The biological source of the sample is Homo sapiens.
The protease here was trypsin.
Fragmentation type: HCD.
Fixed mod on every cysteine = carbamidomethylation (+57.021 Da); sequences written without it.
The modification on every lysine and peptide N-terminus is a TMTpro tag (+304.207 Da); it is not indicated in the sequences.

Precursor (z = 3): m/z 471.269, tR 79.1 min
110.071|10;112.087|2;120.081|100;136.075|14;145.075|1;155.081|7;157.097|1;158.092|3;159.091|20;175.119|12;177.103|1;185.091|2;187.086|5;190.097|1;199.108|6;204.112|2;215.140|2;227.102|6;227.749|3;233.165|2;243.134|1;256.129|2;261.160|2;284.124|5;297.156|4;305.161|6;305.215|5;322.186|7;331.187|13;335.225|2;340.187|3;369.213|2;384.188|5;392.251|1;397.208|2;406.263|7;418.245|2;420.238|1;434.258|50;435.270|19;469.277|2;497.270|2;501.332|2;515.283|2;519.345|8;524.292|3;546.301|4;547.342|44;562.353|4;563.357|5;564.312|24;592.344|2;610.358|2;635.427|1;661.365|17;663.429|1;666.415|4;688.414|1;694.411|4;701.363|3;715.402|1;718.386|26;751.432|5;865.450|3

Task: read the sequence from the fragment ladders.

Neutral precursor mass: 1410.785 Da, from m/z 471.269 at charge 3+.

The y series goes from the C-terminus, and its starting value is water plus a proton (19.018):
y1 175.119: +156.101 = R
y2 322.186: +147.067 = F
y3 435.270: +113.084 = L/I
y4 564.312: +129.042 = E
y5 661.365: +97.053 = P
y6 718.386: +57.021 = G
y7 865.450: +147.064 = F
From: last y ion; to: whole peptide (MH+); difference: 546.34 = possibly E + L/I, after taking off the terminal +304.21 (order not shown)

From a start of one proton (1.007), the b ions read from the N-terminal end:
b1 434.258: +433.251 = E with the terminal +304.21
b2 547.342: +113.084 = L/I
b3 694.411: +147.069 = F
b4 751.432: +57.021 = G

The matched peptide reads ELFGPELFR and has a calculated mass of 1410.783 Da. The ladders do not distinguish L from I.

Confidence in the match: secure
Marked peaks: 175.119 = y1; 322.186 = y2; 435.270 = y3; 564.312 = y4; 661.365 = y5; 331.187 = y5^2; 718.386 = y6; 865.450 = y7; 434.258 = b1; 547.342 = b2; 694.411 = b3; 751.432 = b4; 158.092 = y1-17; 305.161 = y2-17; 418.245 = y3-17; 546.301 = y4-18; 701.363 = y6-17; 406.263 = a1; 519.345 = a2; 666.415 = a3; 155.081 = internal-GP; 199.108 = internal-PE-28; 215.140 = internal-EL-28; 227.102 = internal-PE; 233.165 = internal-LF-28; 243.134 = internal-EL; 261.160 = internal-LF; 284.124 = internal-GPE; 340.187 = internal-PEL; 397.208 = internal-GPEL; 112.087 = R-17 immonium; 120.081 = F immonium; 305.215 = whole tag